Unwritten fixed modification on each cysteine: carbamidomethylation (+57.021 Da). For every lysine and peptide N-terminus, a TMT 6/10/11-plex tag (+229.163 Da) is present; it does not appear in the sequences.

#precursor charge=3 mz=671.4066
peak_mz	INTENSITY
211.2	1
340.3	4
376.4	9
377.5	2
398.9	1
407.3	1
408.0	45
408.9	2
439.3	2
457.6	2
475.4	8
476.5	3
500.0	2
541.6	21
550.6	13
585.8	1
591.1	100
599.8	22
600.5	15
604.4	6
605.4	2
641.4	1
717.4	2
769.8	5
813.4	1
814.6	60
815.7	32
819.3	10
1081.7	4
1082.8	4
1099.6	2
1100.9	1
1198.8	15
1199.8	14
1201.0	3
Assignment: AILNLDETVPLEVK
Match confidence: very strong
Alternatives: n/a
PTMs: only the fixed ones; Calculated mass: 2011.1971 Da; Mass error: +0.4 ppm; Share of listed intensity explained: 90%; Backbone bonds with an ion: 6 of 13; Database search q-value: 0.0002; Source protein: Eukaryotic translation initiation factor 4E type (PAPYR_12485, A0ABQ8U1T4)
Ions assigned: 376.4 (y1), 377.5 (y1 isotope), 408.0 (y5 2+), 475.4 (y2), 476.5 (y2 isotope), 541.6 (b8-H2O 2+), 550.6 (b8 2+), 591.1 (b9-H2O 2+), 599.8 (b9 2+), 604.4 (y3), 605.4 (y3 isotope), 641.4 (b4), 769.8 (b12 2+), 814.6 (y5), 815.7 (y5 isotope), 819.3 (b13 2+), 1081.7 (b8-H2O), 1099.6 (b8), 1198.8 (b9), 1199.8 (b9 isotope)

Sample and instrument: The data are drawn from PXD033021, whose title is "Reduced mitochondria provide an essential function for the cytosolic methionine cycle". Sample source (organism): Paratrimastix pyriformis. Sample details: material: cells; tmt channels: differential centrifugation subcellular fractions (LOPIT). Digestion was done with trypsin. Measured on Orbitrap Fusion (CID). Expect fragment mass errors of up to 0.5 m/z.